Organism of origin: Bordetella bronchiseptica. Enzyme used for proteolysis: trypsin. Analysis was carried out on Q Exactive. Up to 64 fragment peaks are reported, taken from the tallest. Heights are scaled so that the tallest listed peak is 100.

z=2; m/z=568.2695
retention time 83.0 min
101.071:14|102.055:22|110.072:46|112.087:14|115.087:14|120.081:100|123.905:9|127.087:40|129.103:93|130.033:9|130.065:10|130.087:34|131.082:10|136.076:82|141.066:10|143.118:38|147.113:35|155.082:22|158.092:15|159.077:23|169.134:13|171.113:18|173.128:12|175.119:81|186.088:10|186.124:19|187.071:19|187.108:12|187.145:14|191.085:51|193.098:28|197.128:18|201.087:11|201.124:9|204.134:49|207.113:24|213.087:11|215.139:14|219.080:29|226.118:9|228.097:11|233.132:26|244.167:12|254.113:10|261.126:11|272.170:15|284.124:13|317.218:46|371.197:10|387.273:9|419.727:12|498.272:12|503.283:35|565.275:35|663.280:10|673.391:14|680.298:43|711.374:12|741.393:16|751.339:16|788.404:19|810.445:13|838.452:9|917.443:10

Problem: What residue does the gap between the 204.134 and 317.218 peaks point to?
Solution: Gap 113.084: leucine or isoleucine (L/I), residue mass 113.084.

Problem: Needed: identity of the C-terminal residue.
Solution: The residue is lysine (K).

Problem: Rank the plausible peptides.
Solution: {"M[+15.9949]AEDGIGELGK": "99%"}

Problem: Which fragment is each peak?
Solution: y(1)-H2O+ = 129.103 | a(2)+ = 191.085 | y(2)+ = 204.134 | y(3)+ = 317.218 | y(5)+ = 503.283 | y(1)+ = 147.113 | y(1)-NH3+ = 130.087 | b(2)+ = 219.080 | b(2)-CH4SO+ = 155.082 | Imm-E = 102.055 | y(8)+ = 788.404 | y(2)-H2O+ = 186.124 | y(7)+ = 673.391 | b(3)-CH4SO+ = 284.124 | y(2)-NH3+ = 187.108